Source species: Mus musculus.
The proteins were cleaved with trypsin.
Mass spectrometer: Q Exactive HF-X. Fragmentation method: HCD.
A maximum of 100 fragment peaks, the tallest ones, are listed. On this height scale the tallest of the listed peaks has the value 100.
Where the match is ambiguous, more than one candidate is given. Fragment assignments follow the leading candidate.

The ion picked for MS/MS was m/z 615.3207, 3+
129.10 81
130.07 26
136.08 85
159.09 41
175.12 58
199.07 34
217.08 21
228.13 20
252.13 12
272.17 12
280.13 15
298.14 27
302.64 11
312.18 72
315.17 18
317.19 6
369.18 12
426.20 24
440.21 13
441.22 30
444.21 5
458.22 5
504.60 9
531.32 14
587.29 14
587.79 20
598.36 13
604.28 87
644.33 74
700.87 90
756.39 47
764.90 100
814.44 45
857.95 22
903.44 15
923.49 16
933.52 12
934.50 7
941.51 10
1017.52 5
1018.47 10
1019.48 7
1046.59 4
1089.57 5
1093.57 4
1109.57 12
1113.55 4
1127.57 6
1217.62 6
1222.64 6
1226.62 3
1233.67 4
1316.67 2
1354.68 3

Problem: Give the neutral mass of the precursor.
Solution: 1842.940 Da, found by subtracting 1.00728 from the m/z and multiplying the difference by 3.

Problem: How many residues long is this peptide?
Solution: It has 14 residues.

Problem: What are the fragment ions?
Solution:
| m/z | ion |
|---|---|
| 175.12 | y1 |
| 312.18 | y2 |
| 441.22 | y3 |
| 604.28 | y4 |
| 302.64 | y4^2+ |
| 903.44 | y6 |
| 1018.47 | y7 |
| 587.79 | y8^2+ |
| 644.33 | y9^2+ |
| 700.87 | y10^2+ |
| 764.90 | y11^2+ |
| 814.44 | y12^2+ |
| 857.95 | y13^2+ |
| 217.08 | b2 |
| 444.21 | b4 |
| 941.51 | b8 |
| 756.39 | y11-NH3^2+ |
| 199.07 | b2-H2O |
| 298.14 | b3-H2O |
| 426.20 | b4-H2O |
| 923.49 | b8-H2O |
| 1109.57 | b9-H2O |
| 228.13 | internal-VQ |
| 315.17 | internal-SVQ |
| 136.08 | immonium Y |
| 159.09 | immonium W |

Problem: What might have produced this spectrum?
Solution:
1) ESVQILRDWLYEHR	0.99

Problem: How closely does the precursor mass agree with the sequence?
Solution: By calculation the m/z is 615.3198, which means an error of +1.4 ppm.